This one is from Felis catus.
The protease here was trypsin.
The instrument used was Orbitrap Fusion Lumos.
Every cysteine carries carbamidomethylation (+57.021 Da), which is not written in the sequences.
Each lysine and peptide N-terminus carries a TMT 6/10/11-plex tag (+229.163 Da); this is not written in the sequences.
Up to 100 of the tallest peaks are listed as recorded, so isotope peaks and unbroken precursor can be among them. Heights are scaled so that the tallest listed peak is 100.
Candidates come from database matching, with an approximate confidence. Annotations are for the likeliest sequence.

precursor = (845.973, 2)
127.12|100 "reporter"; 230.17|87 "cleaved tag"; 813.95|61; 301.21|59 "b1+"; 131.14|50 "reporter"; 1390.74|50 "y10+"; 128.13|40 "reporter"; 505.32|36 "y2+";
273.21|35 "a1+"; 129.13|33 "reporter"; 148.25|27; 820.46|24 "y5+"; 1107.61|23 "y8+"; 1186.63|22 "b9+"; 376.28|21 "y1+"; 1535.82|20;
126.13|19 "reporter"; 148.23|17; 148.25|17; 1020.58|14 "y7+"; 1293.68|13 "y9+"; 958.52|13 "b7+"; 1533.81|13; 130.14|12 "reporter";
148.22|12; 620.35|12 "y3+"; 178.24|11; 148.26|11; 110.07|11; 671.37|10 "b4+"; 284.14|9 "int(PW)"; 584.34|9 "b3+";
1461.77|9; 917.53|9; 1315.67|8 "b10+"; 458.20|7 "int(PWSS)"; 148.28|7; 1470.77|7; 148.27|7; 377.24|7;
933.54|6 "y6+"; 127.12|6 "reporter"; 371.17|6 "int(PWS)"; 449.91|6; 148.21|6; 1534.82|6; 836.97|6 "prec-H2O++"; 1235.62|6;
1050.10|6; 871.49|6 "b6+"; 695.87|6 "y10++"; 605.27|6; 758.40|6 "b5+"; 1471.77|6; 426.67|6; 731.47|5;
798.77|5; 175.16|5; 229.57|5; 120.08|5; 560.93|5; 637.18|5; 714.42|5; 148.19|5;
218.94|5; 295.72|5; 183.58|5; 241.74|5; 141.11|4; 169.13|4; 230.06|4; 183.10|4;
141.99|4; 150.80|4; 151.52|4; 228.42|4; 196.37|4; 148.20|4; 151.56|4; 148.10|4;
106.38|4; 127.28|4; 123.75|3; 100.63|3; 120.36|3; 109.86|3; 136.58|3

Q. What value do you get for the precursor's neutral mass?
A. 1689.931 Da, calculated as (m/z − 1.00728) × 2.

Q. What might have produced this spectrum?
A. APWSSLSIDEK (prob. 99%)

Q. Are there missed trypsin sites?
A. Zero missed sites.

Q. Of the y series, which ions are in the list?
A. y1, y2, y3, y5, y6, y7, y8, y9 and y10.

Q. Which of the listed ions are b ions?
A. b1, b3, b4, b5, b6, b7, b9 and b10.